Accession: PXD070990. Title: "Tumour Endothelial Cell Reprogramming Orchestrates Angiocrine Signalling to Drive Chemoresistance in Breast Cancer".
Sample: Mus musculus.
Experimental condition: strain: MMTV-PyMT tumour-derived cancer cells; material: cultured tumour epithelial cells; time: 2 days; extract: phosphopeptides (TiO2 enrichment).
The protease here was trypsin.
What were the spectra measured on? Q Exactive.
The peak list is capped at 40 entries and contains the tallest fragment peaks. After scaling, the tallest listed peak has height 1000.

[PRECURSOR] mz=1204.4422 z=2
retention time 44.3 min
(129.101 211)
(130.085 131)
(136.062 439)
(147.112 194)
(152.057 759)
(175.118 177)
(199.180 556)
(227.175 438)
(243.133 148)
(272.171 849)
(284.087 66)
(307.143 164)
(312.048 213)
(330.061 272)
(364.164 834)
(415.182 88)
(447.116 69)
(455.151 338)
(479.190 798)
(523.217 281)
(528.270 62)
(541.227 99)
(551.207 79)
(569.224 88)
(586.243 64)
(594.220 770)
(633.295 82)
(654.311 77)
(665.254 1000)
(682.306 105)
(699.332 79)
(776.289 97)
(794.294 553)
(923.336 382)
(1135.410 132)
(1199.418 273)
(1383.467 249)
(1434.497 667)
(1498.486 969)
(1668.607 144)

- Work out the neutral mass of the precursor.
  Subtract 1.00728 from the m/z and multiply the result by 2: 2406.870 Da.

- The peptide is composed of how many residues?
  21 residues long.

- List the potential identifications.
  ILEGDNGLDS[Phospho]DM[Oxidation]EEEADDGC[Carbamidomethyl]K
Est. probability: 0.99

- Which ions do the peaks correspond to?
  * 147.112 = y1
* 307.143 = y2
* 364.164 = y3
* 479.190 = y4
* 594.220 = y5
* 665.254 = y6
* 794.294 = y7
* 923.336 = y8
* 1199.418 = y10
* 227.175 = b2
* 528.270 = b5
* 699.332 = b7
* 129.101 = y1-H2O
* 130.085 = y1-NH3
* 776.289 = y7-H2O
* 1383.467 = y12-H3PO4
* 1498.486 = y13-H3PO4
* 1668.607 = y15-H3PO4
* 682.306 = b7-NH3
* 199.180 = a2
* 243.133 = internal LE
* 415.182 = internal LEGD

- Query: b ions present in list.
  b2, b5 and b7.

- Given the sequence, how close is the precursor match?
  The computed m/z is 1204.4431; the error is therefore -0.7 ppm.

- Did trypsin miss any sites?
  It has none.